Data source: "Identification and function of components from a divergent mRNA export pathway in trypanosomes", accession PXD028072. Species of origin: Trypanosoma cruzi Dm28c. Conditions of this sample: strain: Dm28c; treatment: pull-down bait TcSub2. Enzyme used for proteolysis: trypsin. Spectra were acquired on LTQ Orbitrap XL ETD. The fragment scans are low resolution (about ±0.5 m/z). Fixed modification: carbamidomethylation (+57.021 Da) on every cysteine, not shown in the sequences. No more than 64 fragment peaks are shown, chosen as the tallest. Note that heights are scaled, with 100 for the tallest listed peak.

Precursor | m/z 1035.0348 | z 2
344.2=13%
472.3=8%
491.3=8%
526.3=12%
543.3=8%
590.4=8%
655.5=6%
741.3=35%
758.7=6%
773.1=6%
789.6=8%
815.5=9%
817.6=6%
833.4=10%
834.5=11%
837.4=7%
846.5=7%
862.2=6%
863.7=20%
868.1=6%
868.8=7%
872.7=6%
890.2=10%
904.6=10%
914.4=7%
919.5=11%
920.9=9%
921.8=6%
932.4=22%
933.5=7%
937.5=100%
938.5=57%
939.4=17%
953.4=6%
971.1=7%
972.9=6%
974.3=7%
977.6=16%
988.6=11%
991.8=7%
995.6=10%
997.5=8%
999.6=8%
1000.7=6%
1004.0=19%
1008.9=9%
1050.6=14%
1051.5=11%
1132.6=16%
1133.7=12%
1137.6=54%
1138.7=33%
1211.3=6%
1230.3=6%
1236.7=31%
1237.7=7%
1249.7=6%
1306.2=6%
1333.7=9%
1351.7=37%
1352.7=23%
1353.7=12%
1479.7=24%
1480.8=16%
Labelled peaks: b3 at 344.2, b4 at 491.3, y4 at 526.3, b5 at 590.4, y6 at 741.3, b7-H2O at 815.5, b7 at 833.4, y15++ at 863.7, a8 at 904.6, b8-H2O at 914.4, y8-H2O at 919.5, y16++ at 920.9, b8 at 932.4, b8 isotope at 933.5, y8 at 937.5, y8 isotope at 938.5, y17++ at 977.6, y9 at 1050.6, y9 isotope at 1051.5, b10 at 1132.6, b10 isotope at 1133.7, y10 at 1137.6, y10 isotope at 1138.7, y11 at 1236.7, y11 isotope at 1237.7, y12-H2O at 1333.7, y12 at 1351.7, y12 isotope at 1352.7, y13 at 1479.7, y13 isotope at 1480.8
Candidates, best first:
1. DIDFVKDVSLPVSQFMTK 0.99
Modifications: none; Chemical formula: C94H149N21O29S; Theoretical neutral mass: 2068.0551 Da; Bonds covered: 12 of 17; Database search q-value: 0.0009; Source protein: Inosine-5'-monophosphate dehydrogenase (TCDM_09871, V5BDG8); Organism: Trypanosoma cruzi; Residues the ladder does not order: P11-V12, S13-Q14, F15-K18